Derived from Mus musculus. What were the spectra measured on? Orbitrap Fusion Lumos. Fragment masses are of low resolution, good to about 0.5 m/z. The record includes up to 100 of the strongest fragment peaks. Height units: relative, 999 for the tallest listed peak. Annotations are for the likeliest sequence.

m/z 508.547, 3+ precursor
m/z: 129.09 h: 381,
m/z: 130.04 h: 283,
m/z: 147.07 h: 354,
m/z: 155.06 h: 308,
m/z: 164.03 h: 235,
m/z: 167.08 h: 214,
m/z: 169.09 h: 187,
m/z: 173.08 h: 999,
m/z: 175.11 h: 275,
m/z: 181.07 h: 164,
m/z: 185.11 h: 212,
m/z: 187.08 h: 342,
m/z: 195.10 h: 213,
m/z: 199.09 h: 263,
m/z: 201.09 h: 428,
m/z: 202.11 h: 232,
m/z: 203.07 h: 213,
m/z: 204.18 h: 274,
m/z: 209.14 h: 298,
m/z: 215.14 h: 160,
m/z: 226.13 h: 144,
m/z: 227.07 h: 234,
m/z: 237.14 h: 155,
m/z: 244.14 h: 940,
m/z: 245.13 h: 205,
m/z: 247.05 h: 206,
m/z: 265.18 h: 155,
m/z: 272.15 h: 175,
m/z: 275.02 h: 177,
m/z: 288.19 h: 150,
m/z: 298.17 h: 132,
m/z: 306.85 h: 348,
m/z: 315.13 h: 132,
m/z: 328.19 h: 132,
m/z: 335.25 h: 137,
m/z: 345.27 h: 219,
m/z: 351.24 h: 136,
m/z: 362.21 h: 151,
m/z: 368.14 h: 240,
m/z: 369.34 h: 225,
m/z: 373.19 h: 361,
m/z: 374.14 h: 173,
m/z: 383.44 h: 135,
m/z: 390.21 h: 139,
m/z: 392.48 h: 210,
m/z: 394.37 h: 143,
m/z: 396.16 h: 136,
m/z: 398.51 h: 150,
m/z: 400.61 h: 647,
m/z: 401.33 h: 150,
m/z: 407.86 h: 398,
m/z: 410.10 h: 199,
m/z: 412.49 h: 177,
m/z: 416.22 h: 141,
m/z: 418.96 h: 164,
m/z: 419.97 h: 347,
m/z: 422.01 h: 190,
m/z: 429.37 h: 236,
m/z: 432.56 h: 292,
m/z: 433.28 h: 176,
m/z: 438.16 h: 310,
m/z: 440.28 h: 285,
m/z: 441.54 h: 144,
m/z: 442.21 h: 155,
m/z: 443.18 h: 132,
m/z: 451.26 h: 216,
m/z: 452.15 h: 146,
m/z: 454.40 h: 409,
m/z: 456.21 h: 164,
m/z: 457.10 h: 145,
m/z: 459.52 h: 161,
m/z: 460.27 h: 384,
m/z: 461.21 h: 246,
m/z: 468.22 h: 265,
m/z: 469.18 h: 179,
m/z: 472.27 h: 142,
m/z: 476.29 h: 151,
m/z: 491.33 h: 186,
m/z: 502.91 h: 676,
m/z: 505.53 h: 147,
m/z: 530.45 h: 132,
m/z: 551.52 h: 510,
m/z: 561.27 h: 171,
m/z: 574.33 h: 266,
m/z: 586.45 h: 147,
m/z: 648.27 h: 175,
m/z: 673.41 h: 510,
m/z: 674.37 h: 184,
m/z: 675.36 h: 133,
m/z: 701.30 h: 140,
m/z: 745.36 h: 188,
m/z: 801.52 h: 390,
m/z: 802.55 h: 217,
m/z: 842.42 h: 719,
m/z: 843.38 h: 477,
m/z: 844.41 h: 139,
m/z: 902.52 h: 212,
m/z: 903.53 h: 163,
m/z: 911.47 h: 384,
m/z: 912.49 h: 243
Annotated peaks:
mz,ion
147.07,y_1 +K
244.14,y_2 +P
345.27,y_3 +T
561.27,y_5 +SE
648.27,y_6 +S
745.36,y_7 +P
505.53,y_9²⁺ +PS[Phospho]
201.09,b_2 +AE
306.85,b_7²⁺
129.09,y_1-H2O
407.86,y_8-H3PO4²⁺
433.28,b_10-H3PO4²⁺
173.08,a_2
288.19,a_3
373.19,b_4 or y_7²⁺
502.91,precursor-H2O³⁺
Possible peptides:
- AEDGAAPS[Phospho]PSSETPK - 95%
Modifications: phosphorylation on S8 | Calculated mass: 1522.6188 Da | Cleavages seen: 9 of 14 | Protein: Myristoylated alanine-rich C-kinase substrate (Marcks, P26645) | Position in protein: 131-145 | Protein's organism: Mus musculus | Neutral mass: 1522.619 Da